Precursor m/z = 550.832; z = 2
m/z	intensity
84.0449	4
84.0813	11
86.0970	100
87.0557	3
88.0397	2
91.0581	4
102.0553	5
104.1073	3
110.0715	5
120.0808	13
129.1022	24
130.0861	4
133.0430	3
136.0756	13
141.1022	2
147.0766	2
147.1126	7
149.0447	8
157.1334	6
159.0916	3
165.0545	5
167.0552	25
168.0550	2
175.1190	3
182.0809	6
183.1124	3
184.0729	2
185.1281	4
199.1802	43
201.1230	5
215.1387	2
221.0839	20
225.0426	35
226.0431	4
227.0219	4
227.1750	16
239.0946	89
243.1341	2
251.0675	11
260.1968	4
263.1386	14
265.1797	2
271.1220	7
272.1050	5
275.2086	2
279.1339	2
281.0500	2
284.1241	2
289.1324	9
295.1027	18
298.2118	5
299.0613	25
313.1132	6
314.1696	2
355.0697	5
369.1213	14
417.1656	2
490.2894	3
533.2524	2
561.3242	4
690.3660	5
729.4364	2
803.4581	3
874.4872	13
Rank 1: LIAIEATELK [secure]
Modifications: none
Chemical formula: C50H89N11O16
Bond coverage: 7 of 9
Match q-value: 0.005
Annotated peaks: 84.0449 (immonium E-H2O); 84.0813 (immonium K-NH3); 86.0970 (immonium L/I); 102.0553 (immonium E); 129.1022 (y(1)-H2O); 130.0861 (y(1)-NH3); 147.1126 (y(1)); 199.1802 (a(2)); 227.1750 (b(2)); 260.1968 (y(2)); 298.2118 (b(3)); 314.1696 (int. AIE); 490.2894 (y(4)); 561.3242 (y(5)); 690.3660 (y(6)); 874.4872 (y(8))

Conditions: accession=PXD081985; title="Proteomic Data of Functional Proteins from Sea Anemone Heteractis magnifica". Sample conditions: organism: Heteractis magnifica; material: tentacle tissue. Digest: trypsin. Acquisition: HCD on Q Exactive.